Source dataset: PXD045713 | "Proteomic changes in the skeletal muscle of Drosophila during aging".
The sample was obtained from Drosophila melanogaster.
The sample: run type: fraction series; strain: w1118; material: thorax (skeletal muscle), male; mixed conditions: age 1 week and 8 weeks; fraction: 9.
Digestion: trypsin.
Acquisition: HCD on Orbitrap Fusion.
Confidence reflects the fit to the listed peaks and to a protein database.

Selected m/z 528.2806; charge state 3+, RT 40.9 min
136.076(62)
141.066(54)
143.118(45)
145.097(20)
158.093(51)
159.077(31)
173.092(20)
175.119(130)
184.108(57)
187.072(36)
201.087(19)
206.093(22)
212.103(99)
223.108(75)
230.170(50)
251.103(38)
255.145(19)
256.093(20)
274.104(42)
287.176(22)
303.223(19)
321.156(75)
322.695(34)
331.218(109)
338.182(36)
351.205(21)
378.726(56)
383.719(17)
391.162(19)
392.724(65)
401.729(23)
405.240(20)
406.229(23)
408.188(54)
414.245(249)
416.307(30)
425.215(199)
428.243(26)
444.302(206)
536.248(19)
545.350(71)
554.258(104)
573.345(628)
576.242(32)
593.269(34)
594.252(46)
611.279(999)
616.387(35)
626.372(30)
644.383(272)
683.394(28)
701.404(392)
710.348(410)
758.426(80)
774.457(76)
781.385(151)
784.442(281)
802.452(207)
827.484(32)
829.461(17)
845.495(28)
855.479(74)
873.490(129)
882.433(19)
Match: (tmt)-TLEAGTAVGESYR (prob. 99%)
Formula: C65[13C]4H112N17[15N]O24
Share of listed intensity explained: 85%
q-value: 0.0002
From protein: Rhea, isoform B (rhea, Q9VSL8)
Neutral mass: 1581.820 Da
Order not shown by the fragments: none
Interpreted peaks: y5 at 611.279, b3 at 573.345, y6 at 710.348, b5 at 701.404, b6-H2O at 784.442, b4 at 644.383, b6 at 802.452, b2 at 444.302, y3 at 425.215, y7 at 781.385, y1 at 175.119, b7 at 873.490, b1 at 331.218, y4 at 554.258, a6 at 774.457, y2-NH3 at 321.156, int(SY-CO) at 223.108, b7-H2O at 855.479, a3 at 545.350, Imm-Y at 136.076, y3-NH3 at 408.188, int(GT-H2O) at 141.066, y1-NH3 at 158.093, intact tag at 230.170, y5-NH3 at 594.252, int(GES) at 274.104, int(SY) at 251.103, int(GE) at 187.072, y2 at 338.182, a4 at 616.387, y5-H2O at 593.269, int(GT) at 159.077, a2 at 416.307, b4-H2O at 626.372, b5-H2O at 683.394, a7 at 845.495, int(TA) at 173.092, int(TA-CO) at 145.097, int(GES-H2O) at 256.093, y8 at 882.433, int(EA) at 201.087, y4-H2O at 536.248, a1 at 303.223